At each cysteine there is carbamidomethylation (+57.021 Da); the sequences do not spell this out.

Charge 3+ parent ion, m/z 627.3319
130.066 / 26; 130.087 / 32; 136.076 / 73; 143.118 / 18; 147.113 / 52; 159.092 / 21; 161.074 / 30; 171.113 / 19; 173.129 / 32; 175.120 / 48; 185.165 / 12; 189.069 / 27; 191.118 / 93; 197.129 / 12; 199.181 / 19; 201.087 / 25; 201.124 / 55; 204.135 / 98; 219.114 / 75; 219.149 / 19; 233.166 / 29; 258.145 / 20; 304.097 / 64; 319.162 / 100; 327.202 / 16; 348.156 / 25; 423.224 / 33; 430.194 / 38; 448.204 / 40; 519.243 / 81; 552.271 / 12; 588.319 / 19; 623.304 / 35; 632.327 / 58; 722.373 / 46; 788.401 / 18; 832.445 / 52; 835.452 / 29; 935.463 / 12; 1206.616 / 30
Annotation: 147.113: y(1); 204.135: y(2); 319.162: y(3); 448.204: y(4); 519.243: y(5); 632.327: y(6); 832.445: y(8); 219.114: b(2); 348.156: b(3); 788.401: b(7); 935.463: b(8); 130.087: y(1)-NH3; 430.194: y(4)-H2O; 191.118: a(2); 173.129: int LS-CO; 201.087: int AE; 201.124: int LS; 327.202: int PTK; 588.319: int PTKNF
Putative peptide: FAEPTKNFLSLLAEN[Deamidated]GK [99%]
Mods: deamidation on N15 | Elemental formula: C86H134N20O27 | Mass error: +0.6 ppm | Cleavages seen: 11 of 16 | Observed mass: 1878.974 Da | Residues whose order the peaks leave open: F1-A2, P4-N7, S10-L11

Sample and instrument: The sample under study is from Arabidopsis thaliana. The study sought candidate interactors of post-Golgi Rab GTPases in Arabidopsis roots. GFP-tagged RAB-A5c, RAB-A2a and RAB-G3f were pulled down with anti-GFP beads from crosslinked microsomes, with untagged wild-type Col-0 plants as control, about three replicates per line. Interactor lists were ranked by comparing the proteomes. Sample details: strain: Col-0; material: roots; treatment: naphthyl acetic acid; dose: 5 µM; time: 3 days after treatment (17 days growth); medium: 0.3x Murashige and Skoog, 1% sucrose, liquid; extract: anti-GFP co-immunoprecipitation of crosslinked microsomes. Digestion was done with trypsin. What were the spectra measured on? Q Exactive.